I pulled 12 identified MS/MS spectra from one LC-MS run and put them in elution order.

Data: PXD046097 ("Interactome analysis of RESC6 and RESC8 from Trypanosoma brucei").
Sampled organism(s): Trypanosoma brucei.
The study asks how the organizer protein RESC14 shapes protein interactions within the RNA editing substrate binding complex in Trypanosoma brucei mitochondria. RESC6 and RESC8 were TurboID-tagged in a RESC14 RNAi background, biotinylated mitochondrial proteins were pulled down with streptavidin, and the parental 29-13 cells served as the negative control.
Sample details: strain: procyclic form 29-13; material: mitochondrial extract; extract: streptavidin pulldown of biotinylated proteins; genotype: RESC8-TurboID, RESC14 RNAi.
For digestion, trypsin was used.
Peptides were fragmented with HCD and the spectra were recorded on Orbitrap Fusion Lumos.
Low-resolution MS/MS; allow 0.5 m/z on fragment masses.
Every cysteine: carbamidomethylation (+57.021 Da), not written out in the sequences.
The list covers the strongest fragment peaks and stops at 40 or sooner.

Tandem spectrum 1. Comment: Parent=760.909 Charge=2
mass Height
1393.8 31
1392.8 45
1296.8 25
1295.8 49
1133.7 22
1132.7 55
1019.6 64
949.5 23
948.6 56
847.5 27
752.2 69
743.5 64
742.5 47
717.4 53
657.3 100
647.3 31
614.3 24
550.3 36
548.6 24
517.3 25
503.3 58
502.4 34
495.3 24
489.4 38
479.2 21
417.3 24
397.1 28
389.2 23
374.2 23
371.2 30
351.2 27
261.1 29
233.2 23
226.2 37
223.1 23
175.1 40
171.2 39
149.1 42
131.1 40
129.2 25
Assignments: 175.1 y1+ +R; 489.4 y4+ +QSV; 847.5 y8+; 948.6 y9+ +T; 1019.6 y10+ +A; 1132.7 y11+ +L; 1295.8 y12+ +Y; 1392.8 y13+ +P; 226.2 b2+ +KP; 389.2 b3+ +Y; 502.4 b4+ +L; 371.2 b3-H2O+; 657.3 b6-NH3+; 743.5 b7-H2O+ or y7-NH3+; 752.2 precursor-H2O++; 949.5 y9+ M+1; 1133.7 y11+ M+1; 1296.8 y12+ M+1; 1393.8 y13+ M+1
Best candidate: KPYLATSGVDQSVR
Confidence in the match: 99%
Calculated monoisotopic mass: 1519.7995 Da
Explained intensity: 55%
Source protein: Uncharacterized protein (30M24.175, Q586S4)
Species: Trypanosoma brucei
Observed mass: 1519.803 Da

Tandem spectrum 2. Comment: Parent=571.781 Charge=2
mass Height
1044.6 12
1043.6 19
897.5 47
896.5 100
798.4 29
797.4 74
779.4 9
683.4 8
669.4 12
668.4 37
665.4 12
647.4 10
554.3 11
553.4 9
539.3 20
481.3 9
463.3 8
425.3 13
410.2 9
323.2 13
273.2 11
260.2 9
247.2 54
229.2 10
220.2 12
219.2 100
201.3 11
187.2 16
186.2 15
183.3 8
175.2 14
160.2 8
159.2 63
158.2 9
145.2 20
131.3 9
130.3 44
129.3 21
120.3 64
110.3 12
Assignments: 175.2 y1+ +R; 425.3 y3+ +YS; 539.3 y4+ +N; 668.4 y5+ +E; 797.4 y6+ +E; 896.5 y7+ +V; 1043.6 y8+ +F; 247.2 b2+ +VF; 158.2 y1-NH3+; 779.4 y6-H2O+; 229.2 b2-H2O+; 219.2 a2+; 120.3 imm. F; 669.4 y5+ M+1; 798.4 y6+ M+1; 897.5 y7+ M+1; 1044.6 y8+ M+1
Best candidate: VFVEENYSR
Confidence in the match: 99%
Calculated monoisotopic mass: 1141.5404 Da
Explained intensity: 64%
Source protein: Uncharacterized protein (Tb10.389.1160, Q388Z1)
Species: Trypanosoma brucei
Observed mass: 1141.547 Da

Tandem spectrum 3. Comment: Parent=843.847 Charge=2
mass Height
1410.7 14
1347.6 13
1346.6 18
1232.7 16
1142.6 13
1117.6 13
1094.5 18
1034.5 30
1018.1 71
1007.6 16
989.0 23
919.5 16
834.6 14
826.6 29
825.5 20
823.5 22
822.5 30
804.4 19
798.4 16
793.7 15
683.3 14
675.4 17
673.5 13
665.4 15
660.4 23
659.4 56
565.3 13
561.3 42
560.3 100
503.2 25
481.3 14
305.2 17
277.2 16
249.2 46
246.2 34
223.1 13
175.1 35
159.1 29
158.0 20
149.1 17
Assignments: 175.1 y1+ +R; 675.4 y5+; 804.4 y6+ +E; 919.5 y7+ +D; 1034.5 y8+ +D; 1410.7 y11+ +NDM[Oxidation]; 277.2 b2+ +YL; 158.0 y1-NH3+; 249.2 a2+
Best candidate: YLNDM[Oxidation]DDEEELER
Confidence in the match: 99%
Calculated monoisotopic mass: 1685.6727 Da
Explained intensity: 22%
Source protein: Phosphatidylinositol 4-phosphate 5-kinase (Tb07.21H15.560, Q57XR1)
Species: Trypanosoma brucei
Observed mass: 1685.679 Da

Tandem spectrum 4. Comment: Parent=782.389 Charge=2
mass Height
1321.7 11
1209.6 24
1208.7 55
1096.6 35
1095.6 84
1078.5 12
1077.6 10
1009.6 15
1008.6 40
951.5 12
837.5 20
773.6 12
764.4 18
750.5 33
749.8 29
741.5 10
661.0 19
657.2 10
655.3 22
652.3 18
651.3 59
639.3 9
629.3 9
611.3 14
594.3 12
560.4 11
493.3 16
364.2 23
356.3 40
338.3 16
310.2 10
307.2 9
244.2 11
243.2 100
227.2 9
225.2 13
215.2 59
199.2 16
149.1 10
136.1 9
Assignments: 307.2 y2+ +CK; 364.2 y3+ +G; 493.3 y4+ +E; 594.3 y5+ +T; 651.3 y6+ +G; 750.5 y7+ +V; 837.5 y8+ +S; 951.5 y9+ +N; 1008.6 y10+ +G; 1095.6 y11+ +S; 1208.7 y12+ +L; 1321.7 y13+ +I; 243.2 b2+ +EL; 356.3 b3+ +I; 1077.6 y11-H2O+; 1078.5 y11-NH3+; 225.2 b2-H2O+; 338.3 b3-H2O+; 215.2 a2+; 773.6 precursor-H2O++; 652.3 y6+ M+1; 1009.6 y10+ M+1; 1096.6 y11+ M+1; 1209.6 y12+ M+1
Best candidate: ELILSGNSVGTEGCK
Confidence in the match: 99%
Calculated monoisotopic mass: 1562.7610 Da
Explained intensity: 77%
Source protein: Paraflagellar rod component (Tb10.6k15.0810, Q38A18)
Species: Trypanosoma brucei
Observed mass: 1562.763 Da

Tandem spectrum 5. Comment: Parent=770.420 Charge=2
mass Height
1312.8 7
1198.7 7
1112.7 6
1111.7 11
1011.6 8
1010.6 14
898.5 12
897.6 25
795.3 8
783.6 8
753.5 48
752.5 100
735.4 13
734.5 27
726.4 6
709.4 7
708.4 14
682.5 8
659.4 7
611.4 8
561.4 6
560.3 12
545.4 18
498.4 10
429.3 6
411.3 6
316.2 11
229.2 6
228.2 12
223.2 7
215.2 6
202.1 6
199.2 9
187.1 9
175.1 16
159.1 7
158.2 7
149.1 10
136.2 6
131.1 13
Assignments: 175.1 y1+ +R; 498.4 y4+ +SHV; 611.4 y5+ +L; 682.5 y6+ +A; 783.6 y7+ +T; 897.6 y8+ +N; 1010.6 y9+ +I; 1111.7 y10+ +T; 1198.7 y11+ +S; 1312.8 y12+ +N; 228.2 b2+ +IN; 429.3 b4+ +NS; 158.2 y1-NH3+; 898.5 y8+ M+1; 1011.6 y9+ M+1
Best candidate: INNSTINTALSHVR
Confidence in the match: 99%
Calculated monoisotopic mass: 1538.8165 Da
Explained intensity: 30%
Observed mass: 1538.825 Da

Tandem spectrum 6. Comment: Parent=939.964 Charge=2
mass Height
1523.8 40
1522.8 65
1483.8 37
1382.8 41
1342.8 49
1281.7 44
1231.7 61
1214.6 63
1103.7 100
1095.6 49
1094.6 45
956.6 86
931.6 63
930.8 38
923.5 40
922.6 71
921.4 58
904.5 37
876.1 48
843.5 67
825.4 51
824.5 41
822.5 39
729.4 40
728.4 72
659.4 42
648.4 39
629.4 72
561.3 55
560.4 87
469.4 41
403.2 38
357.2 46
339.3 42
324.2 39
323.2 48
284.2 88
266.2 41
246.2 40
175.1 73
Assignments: 284.2 y2+ +HK; 469.4 y4+ +GQ; 629.4 y5+ +C; 728.4 y6+ +V; 843.5 y7+ +D; 956.6 y8+ +L; 1103.7 y9+ +F; 1231.7 y10+ +Q; 1522.8 y12+ +YQ; 876.1 y14++ +VE; 357.2 b3+ +KVE; 648.4 b5+ +YQ; 266.2 y2-H2O+; 339.3 b3-H2O+; 930.8 precursor-H2O++; 729.4 y6+ M+1; 1523.8 y12+ M+1
Best candidate: KVEYQQFLDVCGQHK
Confidence in the match: 99%
Calculated monoisotopic mass: 1877.9094 Da
Explained intensity: 46%
Observed mass: 1877.913 Da

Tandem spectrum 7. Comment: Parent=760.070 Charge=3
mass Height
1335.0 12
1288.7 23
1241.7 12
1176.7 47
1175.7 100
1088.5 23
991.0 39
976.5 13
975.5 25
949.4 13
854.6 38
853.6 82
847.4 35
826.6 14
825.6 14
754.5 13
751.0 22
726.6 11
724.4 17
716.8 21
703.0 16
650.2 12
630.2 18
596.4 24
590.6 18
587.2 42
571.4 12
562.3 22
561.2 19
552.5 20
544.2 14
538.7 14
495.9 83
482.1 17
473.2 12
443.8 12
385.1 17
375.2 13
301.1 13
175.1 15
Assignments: 175.1 y1+ +R; 375.2 y3+ +TV; 847.4 y8+; 975.5 y9+ +Q; 1088.5 y10+ +I; 1175.7 y11+ +S; 1288.7 y12+ +I; 724.4 b6+; 853.6 b7+ +E; 495.9 b8++ +H; 552.5 b9++ +I; 716.8 b12++ +SIQ; 587.2 b10-H2O++ or b10-NH3++; 825.6 y15-H2O++ or a7+; 854.6 b7+ M+1; 976.5 y9+ M+1; 1176.7 y11+ M+1
Best candidate: RLNNILEHISIQGNDGETVR
Confidence in the match: 99%
Calculated monoisotopic mass: 2277.1826 Da
Explained intensity: 62%
Observed mass: 2277.188 Da

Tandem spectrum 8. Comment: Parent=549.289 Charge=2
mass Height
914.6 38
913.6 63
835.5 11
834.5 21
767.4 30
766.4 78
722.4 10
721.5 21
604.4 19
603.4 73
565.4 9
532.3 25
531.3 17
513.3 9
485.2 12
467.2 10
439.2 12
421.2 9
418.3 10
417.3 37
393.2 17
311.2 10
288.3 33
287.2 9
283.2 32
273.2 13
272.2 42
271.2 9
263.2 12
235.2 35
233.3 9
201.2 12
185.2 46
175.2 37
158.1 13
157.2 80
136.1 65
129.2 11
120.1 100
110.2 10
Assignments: 175.2 y1+ +R; 288.3 y2+ +L; 417.3 y3+ +E; 532.3 y4+ +D; 603.4 y5+ +A; 766.4 y6+ +Y; 913.6 y7+ +F; 185.2 b2+ +AL; 271.2 y2-NH3+; 157.2 a2+ or y1-H2O+; 120.1 imm. F; 136.1 imm. Y; 418.3 y3+ M+1; 604.4 y5+ M+1; 767.4 y6+ M+1; 914.6 y7+ M+1
Best candidate: ALFYADELR
Confidence in the match: 99%
Calculated monoisotopic mass: 1096.5553 Da
Explained intensity: 67%
Source protein: Uncharacterized protein (Tb08.5H5.720, Q57UI2)
Species: Trypanosoma brucei
Observed mass: 1096.563 Da

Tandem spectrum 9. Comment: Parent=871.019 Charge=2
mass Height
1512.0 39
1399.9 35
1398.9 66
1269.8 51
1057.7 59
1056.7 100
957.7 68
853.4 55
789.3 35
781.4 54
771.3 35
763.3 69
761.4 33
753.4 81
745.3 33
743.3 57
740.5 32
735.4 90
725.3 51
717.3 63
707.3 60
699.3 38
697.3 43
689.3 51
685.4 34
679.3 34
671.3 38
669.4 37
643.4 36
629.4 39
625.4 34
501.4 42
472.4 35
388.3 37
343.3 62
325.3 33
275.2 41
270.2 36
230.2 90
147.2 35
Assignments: 147.2 y1+ +K; 275.2 y3+ +GA; 388.3 y4+ +L; 501.4 y5+ +L; 629.4 y6+ +Q; 957.7 y9+ +TNL; 1056.7 y10+ +V; 1269.8 y12+ +NV; 1398.9 y13+ +E; 1512.0 y14+ +I; 230.2 b2+ +TK; 343.3 b3+ +I; 472.4 b4+ +E; 685.4 b6+ +NV; 325.3 b3-H2O+; 1057.7 y10+ M+1; 1399.9 y13+ M+1
Best candidate: TKIENVVTNLQLLGAK
Confidence in the match: 99%
Calculated monoisotopic mass: 1740.0145 Da
Explained intensity: 44%
Source protein: Uncharacterized protein (Tb08.29H22.780, Q57VZ5)
Species: Trypanosoma brucei
Observed mass: 1740.023 Da

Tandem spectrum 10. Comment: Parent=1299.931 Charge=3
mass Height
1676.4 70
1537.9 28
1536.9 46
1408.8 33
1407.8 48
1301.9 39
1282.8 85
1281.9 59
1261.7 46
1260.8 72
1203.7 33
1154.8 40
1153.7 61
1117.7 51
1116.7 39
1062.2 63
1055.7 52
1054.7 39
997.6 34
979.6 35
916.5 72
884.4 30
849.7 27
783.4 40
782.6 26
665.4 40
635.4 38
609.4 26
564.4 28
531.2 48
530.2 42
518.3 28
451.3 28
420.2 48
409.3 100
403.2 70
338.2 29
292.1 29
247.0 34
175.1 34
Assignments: 175.1 y1+ +R; 409.3 y3+ +PH; 609.4 y5+ +SL; 916.5 y8+ +GSY; 1116.7 y10+ +SL; 1203.7 y11+ +S; 1260.8 y12+ +G; 1407.8 y13+ +F; 1536.9 y14+ +E; 1062.2 y19++; 292.1 b2+ +QY; 420.2 b3+ +Q; 1261.7 y12+ M+1; 1408.8 y13+ M+1; 1537.9 y14+ M+1
Best candidate: QYQQPLGSDGCGVQEQPTDCIEFGSSLGSYSLPHR
Confidence in the match: 90%
Calculated monoisotopic mass: 3896.7370 Da
Explained intensity: 40%
Source protein: Monooxygenase, putative (Tb07.10C21.130, Q582J7)
Species: Trypanosoma brucei
Observed mass: 3896.771 Da

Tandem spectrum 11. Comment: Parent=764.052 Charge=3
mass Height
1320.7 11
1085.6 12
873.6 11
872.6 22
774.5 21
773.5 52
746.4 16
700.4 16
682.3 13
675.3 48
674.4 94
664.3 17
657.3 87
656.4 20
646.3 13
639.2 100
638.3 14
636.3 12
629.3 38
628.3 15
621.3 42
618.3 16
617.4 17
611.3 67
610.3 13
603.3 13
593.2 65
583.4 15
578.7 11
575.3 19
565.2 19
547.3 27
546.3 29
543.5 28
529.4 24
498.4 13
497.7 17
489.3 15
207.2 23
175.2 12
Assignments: 175.2 y1+ +R; 489.3 y5+; 546.3 y6+ +G; 617.4 y7+ +A; 674.4 y8+ +G; 773.5 y9+ +V; 872.6 y10+ +V; 583.4 y17+++; 656.4 y8-H2O+; 657.3 y8-NH3+; 207.2 a2+; 675.3 y8+ M+1; 774.5 y9+ M+1; 873.6 y10+ M+1
Best candidate: AYPVIDHTFDCVVVGAGGSGLR
Confidence in the match: 90%
Calculated monoisotopic mass: 2289.1212 Da
Explained intensity: 41%
Source protein: Succinate dehydrogenase [ubiquinone] flavoprotein subunit, mitochondrial (Tb08.30K1.380, Q57TV5)
Species: Trypanosoma brucei
Observed mass: 2289.134 Da

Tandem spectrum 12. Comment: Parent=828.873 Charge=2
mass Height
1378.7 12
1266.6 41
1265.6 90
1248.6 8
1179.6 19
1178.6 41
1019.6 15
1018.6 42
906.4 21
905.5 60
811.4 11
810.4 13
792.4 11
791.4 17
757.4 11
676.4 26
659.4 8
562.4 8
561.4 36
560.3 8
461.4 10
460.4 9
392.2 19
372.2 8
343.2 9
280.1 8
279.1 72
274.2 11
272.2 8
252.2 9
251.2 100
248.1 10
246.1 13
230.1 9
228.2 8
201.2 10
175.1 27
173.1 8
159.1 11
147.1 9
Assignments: 175.1 y1+ +R; 274.2 y2+ +V; 460.4 y3+ +W; 561.4 y4+ +T; 676.4 y5+ +D; 791.4 y6+ +D; 905.5 y7+ +N; 1018.6 y8+ +I; 1178.6 y9+ +C; 1265.6 y10+ +S; 1378.7 y11+ +L; 279.1 b2+ +DY; 392.2 b3+ +L; 659.4 y5-NH3+; 1248.6 y10-NH3+; 461.4 b4-H2O+; 251.2 a2+; 159.1 imm. W; 562.4 y4+ M+1; 792.4 y6+ M+1; 906.4 y7+ M+1; 1019.6 y8+ M+1; 1179.6 y9+ M+1; 1266.6 y10+ M+1
Best candidate: DYLSCINDDTWVR
Confidence in the match: 99%
Calculated monoisotopic mass: 1655.7250 Da
Explained intensity: 82%
Source protein: Uncharacterized protein (Tb11.01.6510, Q381U7)
Species: Trypanosoma brucei
Observed mass: 1655.731 Da